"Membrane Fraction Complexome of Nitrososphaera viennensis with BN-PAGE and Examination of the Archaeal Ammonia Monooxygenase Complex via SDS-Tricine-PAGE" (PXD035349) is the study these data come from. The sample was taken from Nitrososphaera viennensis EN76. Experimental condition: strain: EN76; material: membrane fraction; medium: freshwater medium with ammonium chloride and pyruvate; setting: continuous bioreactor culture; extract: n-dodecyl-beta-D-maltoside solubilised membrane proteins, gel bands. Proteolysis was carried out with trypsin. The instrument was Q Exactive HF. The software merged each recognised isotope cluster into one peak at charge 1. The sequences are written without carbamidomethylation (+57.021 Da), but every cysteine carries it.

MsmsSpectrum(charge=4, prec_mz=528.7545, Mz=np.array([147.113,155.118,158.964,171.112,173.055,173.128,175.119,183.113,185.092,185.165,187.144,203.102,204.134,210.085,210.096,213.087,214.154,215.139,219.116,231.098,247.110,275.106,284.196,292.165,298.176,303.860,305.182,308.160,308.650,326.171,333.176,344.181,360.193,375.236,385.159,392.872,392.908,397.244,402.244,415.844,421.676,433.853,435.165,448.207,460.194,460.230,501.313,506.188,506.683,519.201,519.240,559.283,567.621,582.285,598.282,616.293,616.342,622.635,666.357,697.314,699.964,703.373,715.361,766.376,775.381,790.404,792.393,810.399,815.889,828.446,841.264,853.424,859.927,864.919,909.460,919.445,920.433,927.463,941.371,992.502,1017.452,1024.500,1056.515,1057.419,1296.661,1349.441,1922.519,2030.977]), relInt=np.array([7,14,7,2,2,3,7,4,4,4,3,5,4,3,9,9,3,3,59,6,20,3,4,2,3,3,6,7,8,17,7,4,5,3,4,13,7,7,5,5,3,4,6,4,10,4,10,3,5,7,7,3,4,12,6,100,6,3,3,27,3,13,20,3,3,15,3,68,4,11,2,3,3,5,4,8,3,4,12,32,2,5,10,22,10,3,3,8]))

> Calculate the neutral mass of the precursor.
By the relation M = (m/z − 1.00728) × 4, M is 2110.989 Da.

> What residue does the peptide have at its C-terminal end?
That is arginine (R).

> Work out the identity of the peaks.
175.119 [y1 +R] | 402.244 [y3 +QV] | 501.313 [y4 +V] | 616.342 [y5 +D] | 703.373 [y6 +S] | 790.404 [y7 +S] | 927.463 [y8 +H] | 1296.661 [y11 +LQQ] | 810.399 [y14 2+ +ADH] | 859.927 [y15 2+ +V] | 622.635 [y16 3+ +M(+15.99)] | 247.110 [b2 +M(+15.99)V] | 909.460 [y8-H2O] | 183.113 [b2-CH4SO] | 219.116 [a2]

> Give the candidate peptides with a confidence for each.
#1 M(+15.99)VM(+15.99)VADHLQQHSSDVQVR (confidence 99%)

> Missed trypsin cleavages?
None present.

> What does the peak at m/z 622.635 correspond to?
For m/z 622.635, the assignment is y16 3+: the last 16 residues (MVADHLQQHSSDVQVR), charge 3+.

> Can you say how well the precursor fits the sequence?
The mass error is 0.0 ppm, as the calculated m/z is 528.7545.

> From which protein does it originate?
Putative glycosyltransferase (NVIE_004520, A0A060HM41), residues 19 to 36.